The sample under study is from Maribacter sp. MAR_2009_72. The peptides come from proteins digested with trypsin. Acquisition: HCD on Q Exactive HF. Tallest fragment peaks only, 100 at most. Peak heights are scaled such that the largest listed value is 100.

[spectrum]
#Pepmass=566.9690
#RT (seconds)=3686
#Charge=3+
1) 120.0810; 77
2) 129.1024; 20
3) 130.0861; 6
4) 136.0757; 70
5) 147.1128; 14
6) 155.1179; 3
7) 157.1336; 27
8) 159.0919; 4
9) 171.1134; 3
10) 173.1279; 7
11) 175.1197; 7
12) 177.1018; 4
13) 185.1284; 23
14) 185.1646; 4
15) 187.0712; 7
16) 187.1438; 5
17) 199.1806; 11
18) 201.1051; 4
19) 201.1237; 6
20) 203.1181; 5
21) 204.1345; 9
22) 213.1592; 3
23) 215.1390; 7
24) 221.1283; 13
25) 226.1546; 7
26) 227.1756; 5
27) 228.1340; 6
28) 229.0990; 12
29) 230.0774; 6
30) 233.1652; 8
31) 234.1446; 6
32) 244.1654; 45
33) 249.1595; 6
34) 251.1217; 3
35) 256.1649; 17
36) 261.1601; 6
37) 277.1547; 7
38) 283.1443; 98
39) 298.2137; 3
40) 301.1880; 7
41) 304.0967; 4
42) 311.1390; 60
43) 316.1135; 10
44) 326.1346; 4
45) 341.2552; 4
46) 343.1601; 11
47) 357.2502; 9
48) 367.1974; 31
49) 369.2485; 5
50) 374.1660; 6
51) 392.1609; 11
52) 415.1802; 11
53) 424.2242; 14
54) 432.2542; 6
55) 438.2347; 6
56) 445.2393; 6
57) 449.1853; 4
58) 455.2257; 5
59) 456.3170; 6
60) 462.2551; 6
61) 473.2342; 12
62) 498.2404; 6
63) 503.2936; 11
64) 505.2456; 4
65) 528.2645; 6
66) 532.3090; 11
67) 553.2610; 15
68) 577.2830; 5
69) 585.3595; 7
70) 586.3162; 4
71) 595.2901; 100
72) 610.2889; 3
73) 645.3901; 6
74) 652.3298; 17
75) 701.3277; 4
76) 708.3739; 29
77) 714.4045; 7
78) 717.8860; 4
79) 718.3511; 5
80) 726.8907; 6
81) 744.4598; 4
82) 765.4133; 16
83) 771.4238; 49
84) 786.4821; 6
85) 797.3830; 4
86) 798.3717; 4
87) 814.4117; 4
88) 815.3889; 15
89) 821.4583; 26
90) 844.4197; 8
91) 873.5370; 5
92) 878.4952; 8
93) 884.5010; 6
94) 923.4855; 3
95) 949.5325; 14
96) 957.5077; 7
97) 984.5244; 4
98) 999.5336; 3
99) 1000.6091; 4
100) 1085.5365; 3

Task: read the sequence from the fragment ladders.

The precursor appears at m/z 566.9690 with charge 3+; its neutral mass is 1697.885 Da.

Take water plus a proton (19.018) as the start and read the y series from the C-terminus:
y1 147.1128: +128.0950 = K
y2 244.1654: +97.0526 = P
y3 357.2502: +113.0848 = L/I
y4 456.3170: +99.0668 = V
y5 585.3595: +129.0425 = E
y6 714.4045: +129.0450 = E
y7 771.4238: +57.0193 = G
y8 884.5010: +113.0772 = L/I
y9 999.5336: +115.0326 = D
Step from the final y ion to the whole peptide (MH+): 699.36 = residues left unassigned

b series read N-terminus first; origin at a proton (1.007):
b? 374.1660: +373.1587 = residues left unassigned
b? 473.2342: +99.0682 = V
b? 586.3162: +113.0820 = L/I
b? 815.3889: +229.0727 = perhaps D + N (order unknown)

From b 586.3162, y 999.5336 and the neutral mass: 114.05 = N

Result: [gap 373.1587]VLNDLGEEVLPK, incomplete where a mass is shown. L stands for leucine or isoleucine, which have the same mass.

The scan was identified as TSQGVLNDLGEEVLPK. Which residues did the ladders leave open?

373.1587: TSQG, 373.160 by calculation
Total: 1697.884 Da calculated, 1697.885 Da from the precursor.

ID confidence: 0.99
Fragment annotation: 147.11 = y1; 244.17 = y2; 357.25 = y3; 456.32 = y4; 585.36 = y5; 714.40 = y6; 771.42 = y7; 884.50 = y8; 999.53 = y9; 374.17 = b4; 473.23 = b5; 586.32 = b6; 815.39 = b8; 129.10 = y1-H2O; 130.09 = y1-NH3; 226.15 = y2-H2O; 455.23 = b5-H2O; 797.38 = b8-H2O; 445.24 = a5
Probably mixed in: FYIIPMYGK/2 at m/z 566.30, with 204.13 = y2; 311.14 = b2; 367.20 = y3; 424.22 = b3; 498.24 = y4; 595.29 = y5; 708.37 = y6; 821.46 = y7; 984.52 = y8